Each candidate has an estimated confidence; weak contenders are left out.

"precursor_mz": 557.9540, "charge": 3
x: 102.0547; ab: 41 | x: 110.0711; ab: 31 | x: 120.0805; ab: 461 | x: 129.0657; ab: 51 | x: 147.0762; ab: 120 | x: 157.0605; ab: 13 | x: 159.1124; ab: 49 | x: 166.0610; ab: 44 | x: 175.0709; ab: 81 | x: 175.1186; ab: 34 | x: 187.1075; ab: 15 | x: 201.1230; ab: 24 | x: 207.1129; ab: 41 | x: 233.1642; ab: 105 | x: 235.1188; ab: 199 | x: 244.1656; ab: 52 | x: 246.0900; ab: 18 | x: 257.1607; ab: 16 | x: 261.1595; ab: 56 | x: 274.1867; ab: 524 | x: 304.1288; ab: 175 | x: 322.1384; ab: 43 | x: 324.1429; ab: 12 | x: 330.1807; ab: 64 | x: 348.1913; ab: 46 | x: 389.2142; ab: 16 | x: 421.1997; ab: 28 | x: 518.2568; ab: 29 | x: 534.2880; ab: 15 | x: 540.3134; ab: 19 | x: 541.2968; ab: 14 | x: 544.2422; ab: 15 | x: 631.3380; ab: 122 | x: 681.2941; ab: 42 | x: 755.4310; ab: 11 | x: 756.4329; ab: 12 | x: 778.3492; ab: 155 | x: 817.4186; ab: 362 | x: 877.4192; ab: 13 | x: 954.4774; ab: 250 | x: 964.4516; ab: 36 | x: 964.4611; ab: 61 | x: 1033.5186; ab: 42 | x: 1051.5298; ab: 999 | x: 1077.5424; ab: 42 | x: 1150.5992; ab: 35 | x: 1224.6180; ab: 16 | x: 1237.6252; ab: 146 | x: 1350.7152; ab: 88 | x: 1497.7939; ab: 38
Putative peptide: SSFLSVPHWIEDVR - 99%
Elemental formula: C77H114N20O22
Calculated mass: 1670.8417 Da
Mass error: -0.9 ppm
Matched intensity: 90%
Cleavages seen: 12 of 13
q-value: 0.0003
Order taken from the database: none
Peak identities:
- 102.05: imm(E)
- 110.07: imm(H)
- 120.08: imm(F)
- 147.08: a2
- 157.06: b2-H2O
- 159.11: SV-CO internal
- 175.07: b2
- 175.12: y1
- 187.11: SV internal
- 201.12: LS internal
- 233.16: FL-CO internal
- 235.12: PH internal
- 257.16: y2-NH3
- 261.16: FL internal
- 274.19: y2
- 304.13: b3-H2O
- 322.14: b3
- 324.14: HW internal
- 330.18: SFL-H2O internal
- 348.19: SFL internal
- 389.21: y3
- 421.20: PHW internal
- 518.26: y4
- 544.24: WIED internal
- 631.34: y5
- 778.35: PHWIED internal
- 817.42: y6
- 954.48: y7
- 1033.52: y8-H2O
- 1051.53: y8
- 1150.60: y9
- 1237.63: y10
- 1350.72: y11
- 1497.79: y12

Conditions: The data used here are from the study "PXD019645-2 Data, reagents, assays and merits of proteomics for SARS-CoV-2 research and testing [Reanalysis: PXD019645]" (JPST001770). Peptides were generated by digestion with trypsin. MS/MS acquired on Orbitrap Fusion Lumos.